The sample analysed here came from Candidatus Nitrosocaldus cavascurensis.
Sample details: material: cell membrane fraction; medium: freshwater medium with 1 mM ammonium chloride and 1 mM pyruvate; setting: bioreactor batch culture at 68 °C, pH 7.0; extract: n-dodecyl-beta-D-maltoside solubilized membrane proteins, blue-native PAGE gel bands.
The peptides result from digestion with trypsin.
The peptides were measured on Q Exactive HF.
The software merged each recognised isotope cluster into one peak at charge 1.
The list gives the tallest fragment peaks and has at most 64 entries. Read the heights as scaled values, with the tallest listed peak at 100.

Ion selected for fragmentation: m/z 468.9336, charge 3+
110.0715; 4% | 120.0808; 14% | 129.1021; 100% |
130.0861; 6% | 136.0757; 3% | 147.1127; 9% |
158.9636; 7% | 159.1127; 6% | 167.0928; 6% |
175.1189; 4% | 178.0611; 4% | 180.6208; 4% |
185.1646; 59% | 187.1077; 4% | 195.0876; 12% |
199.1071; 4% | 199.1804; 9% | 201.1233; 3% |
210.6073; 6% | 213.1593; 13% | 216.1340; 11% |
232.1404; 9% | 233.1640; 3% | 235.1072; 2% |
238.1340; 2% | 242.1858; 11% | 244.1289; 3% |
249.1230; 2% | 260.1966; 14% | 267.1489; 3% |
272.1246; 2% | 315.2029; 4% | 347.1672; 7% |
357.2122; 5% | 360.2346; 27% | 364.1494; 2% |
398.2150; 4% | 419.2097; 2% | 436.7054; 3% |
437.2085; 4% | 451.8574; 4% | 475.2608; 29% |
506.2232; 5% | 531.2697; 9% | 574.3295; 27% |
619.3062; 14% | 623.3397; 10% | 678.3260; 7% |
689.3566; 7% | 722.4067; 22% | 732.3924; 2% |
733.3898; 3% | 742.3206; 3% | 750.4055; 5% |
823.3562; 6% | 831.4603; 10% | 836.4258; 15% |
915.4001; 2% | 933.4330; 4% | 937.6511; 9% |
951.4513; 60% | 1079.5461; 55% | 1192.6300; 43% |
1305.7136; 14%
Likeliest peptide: VIIKDFDVDGRK (firm, 99%)
Precursor error: +1.2 ppm
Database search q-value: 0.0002
Protein: Fe-S oxidoreductase (NCAV_0726, A0A2K5AQL7)
Protein positions: 232-243
Order not fixed by the main ion series: G10-R11
Assigned peaks: 147.1127 y1, 360.2346 y3, 180.6208 y3^2+, 475.2608 y4, 238.1340 y4^2+, 574.3295 y5, 689.3566 y6, 836.4258 y7, 951.4513 y8, 1079.5461 y9, 1192.6300 y10, 398.2150 y10^3+, 1305.7136 y11, 213.1593 b2, 831.4603 b7, 129.1021 y1-H2O, 130.0861 y1-NH3, 933.4330 y8-H2O, 531.2697 y9-H2O^2+, 185.1646 a2, 216.1340 int. KD-CO, 242.1858 int. IK, 244.1289 int. KD, 272.1246 int. VDG, 357.2122 int. IKD, 506.2232 int. KDFD, 120.0808 imm F